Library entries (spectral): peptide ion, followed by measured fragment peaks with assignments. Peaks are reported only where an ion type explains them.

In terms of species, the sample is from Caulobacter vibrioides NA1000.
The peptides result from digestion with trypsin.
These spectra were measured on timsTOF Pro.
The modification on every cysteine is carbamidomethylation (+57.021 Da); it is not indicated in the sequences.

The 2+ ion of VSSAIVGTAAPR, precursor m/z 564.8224
359.195	118	int SSAI
458.263	182	b5
515.291	251	y5
572.312	979	y6
671.384	999	y7
766.461	146	y8-H2O
784.474	427	y8
855.504	119	y9
942.535	273	y10
Certainty: 99%

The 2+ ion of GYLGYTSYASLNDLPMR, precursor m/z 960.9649
391.197	217	b4
403.213	385	y3
473.248	103	y8²⁺
516.295	360	y4
526.265	217	a5
554.258	261	b5
631.323	139	y5
724.328	229	b7-H2O
745.362	842	y6
765.867	96	y13²⁺
850.923	166	y15²⁺
858.449	190	y7
945.475	309	y8
951.939	223	precursor-H2O²⁺
1016.514	100	y9
1179.592	210	y10
1367.662	332	y12
1920.911	999	precursor
Certainty: 99%

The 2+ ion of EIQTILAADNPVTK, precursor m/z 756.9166
353.178	39	b3-H2O
371.193	140	b3
444.282	68	y4
454.228	480	b4-H2O
472.238	261	b4
567.313	799	b5-H2O
585.321	141	b5
673.351	288	y6
680.403	88	b6-H2O
698.407	195	b6
744.387	455	y7
751.440	52	b7-H2O
769.442	98	b7
797.403	42	y8-H2O
815.420	390	y8
928.509	999	y9
1041.599	202	y10
1142.634	183	y11
1252.689	296	y12-H2O
Certainty: 99%

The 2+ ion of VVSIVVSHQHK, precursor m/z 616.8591
268.165	160	b3-H2O
286.175	201	b3
300.192	44	int VSI
353.158	53	int SHQ
381.250	172	b4-H2O
394.219	25	y3-H2O
399.262	128	b4
412.232	29	y3
480.317	42	b5-H2O
498.331	75	b5
549.291	121	y4
636.320	383	y5
717.378	47	y6-H2O
735.383	474	y6
816.442	53	y7-H2O
834.456	574	y7
947.543	201	y8
1016.560	138	y9-H2O
1034.574	864	y9
1133.638	188	y10
1232.711	999	precursor
Certainty: 99%